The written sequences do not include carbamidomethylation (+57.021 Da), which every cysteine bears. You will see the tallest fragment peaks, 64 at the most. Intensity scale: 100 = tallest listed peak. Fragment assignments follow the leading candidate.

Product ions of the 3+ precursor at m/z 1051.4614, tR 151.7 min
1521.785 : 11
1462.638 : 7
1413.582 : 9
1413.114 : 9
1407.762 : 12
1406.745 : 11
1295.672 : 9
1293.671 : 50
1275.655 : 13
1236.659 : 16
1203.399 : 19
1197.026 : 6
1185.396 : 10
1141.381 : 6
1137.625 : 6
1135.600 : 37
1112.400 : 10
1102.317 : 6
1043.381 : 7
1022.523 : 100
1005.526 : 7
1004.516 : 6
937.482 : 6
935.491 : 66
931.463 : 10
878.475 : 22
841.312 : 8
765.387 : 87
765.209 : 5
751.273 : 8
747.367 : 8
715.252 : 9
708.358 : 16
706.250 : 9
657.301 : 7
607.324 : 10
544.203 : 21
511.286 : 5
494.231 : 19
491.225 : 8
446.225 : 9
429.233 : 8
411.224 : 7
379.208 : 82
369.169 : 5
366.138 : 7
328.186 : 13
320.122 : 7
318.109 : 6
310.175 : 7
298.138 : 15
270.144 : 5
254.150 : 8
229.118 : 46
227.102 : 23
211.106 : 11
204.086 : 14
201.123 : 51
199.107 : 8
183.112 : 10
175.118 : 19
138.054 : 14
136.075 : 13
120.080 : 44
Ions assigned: 175.118 (y1+ +R); 379.208 (y3+ +GF); 494.231 (y4+ +D); 607.324 (y5+ +L); 708.358 (y6+ +T); 765.387 (y7+ +G); 878.475 (y8+ +I); 935.491 (y9+ +G); 1022.523 (y10+ +S); 1135.600 (y11+ +L); 1236.659 (y12+ +T); 1293.671 (y13+ +G); 1406.745 (y14+ +L); 1521.785 (y15+ +D); 1197.026 (y23++); 1413.114 (y27++); 1462.638 (y28++ +V); 229.118 (b2+ +EV); 328.186 (b3+ +V); 429.233 (b4+ +T); 1043.381 (b10+); 1203.399 (b11+ +C); 747.367 (y7-H2O+); 1004.516 (y10-H2O+); 1275.655 (y13-H2O+); 211.106 (b2-H2O+); 310.175 (b3-H2O+); 411.224 (b4-H2O+); 1185.396 (b11-H2O+); 201.123 (a2+); 199.107 (internal PE-CO); 227.102 (internal PE); 298.138 (internal PEA); 318.109 (internal AMD); 320.122 (internal DGF); 544.203 (internal PEAMD); 120.080 (immonium F); 1005.526 (y10-H2O+ M+1)
Proposed peptides:
  EVVTSEDGSDCPEAMDLGTLSGIGTLDGFR with an aluminium ion in place of three protons (+23.958 Da) (unlocalised)	0.90
Observed mass: 3151.362 Da

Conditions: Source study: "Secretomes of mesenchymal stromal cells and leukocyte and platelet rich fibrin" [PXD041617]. The material is from Homo sapiens. Sample conditions: material: L-PRF conditioned medium; extract: conditioned medium, 3 kDa ultrafiltration. The protein sample was treated with trypsin for digestion. The spectra come from LTQ Orbitrap Elite, and fragmentation was by HCD.